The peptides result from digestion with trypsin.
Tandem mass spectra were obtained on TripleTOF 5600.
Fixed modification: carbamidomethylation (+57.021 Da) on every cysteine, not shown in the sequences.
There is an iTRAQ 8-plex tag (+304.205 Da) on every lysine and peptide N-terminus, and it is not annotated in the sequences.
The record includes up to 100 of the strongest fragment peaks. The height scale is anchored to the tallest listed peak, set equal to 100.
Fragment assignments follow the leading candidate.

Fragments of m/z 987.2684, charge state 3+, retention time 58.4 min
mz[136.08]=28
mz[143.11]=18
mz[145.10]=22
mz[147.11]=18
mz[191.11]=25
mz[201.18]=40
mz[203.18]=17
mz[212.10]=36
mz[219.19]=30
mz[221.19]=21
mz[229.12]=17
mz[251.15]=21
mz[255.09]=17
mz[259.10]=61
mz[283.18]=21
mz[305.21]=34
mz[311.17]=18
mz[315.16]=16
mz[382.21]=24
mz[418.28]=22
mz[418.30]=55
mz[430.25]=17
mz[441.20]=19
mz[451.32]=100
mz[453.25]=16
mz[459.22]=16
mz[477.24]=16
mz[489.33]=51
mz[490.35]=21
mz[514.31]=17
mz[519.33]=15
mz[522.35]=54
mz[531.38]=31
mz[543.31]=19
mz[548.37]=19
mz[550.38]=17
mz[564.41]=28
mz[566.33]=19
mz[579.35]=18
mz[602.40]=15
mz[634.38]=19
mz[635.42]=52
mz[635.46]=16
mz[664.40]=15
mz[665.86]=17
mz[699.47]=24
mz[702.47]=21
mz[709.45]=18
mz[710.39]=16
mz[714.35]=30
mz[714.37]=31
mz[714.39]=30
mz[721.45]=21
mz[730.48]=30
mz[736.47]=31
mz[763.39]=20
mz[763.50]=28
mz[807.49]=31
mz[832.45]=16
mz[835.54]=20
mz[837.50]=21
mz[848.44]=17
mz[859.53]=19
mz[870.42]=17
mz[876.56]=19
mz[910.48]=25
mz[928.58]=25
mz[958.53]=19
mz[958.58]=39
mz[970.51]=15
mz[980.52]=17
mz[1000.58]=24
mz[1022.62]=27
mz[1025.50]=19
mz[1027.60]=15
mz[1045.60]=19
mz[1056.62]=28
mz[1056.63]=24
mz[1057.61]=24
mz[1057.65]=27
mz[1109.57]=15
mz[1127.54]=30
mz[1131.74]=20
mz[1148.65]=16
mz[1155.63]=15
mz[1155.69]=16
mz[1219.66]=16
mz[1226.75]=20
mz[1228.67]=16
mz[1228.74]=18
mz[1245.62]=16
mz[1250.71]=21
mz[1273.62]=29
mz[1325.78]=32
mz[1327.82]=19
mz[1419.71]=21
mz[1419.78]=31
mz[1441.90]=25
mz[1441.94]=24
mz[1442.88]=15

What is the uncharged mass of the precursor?
Take the m/z, subtract 1.00728, multiply what remains by 3, and you get 2958.783 Da.

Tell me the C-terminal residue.
It is lysine (K).

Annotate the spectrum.
451.32 is y1 +K; 564.41 is y2 +L; 763.50 is y4 +QA; 1131.74 is y8; 1441.90 is y11 +PNV; 721.45 is y11++; 418.30 is b1 +L; 531.38 is b2 +L; 730.48 is b4 +AQ; 859.53 is b5 +E; 958.58 is b6 +V; 1045.60 is b7 +S; 1419.78 is b11; 522.35 is y7-NH3++; 1327.82 is y10-NH3; 1027.60 is b7-H2O; 311.17 is VPN internal; 453.25 is PNVAA internal; 305.21 is intact tag

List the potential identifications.
LLAQEVSSSEAVPNVAALLQALK (almost certain, 99%)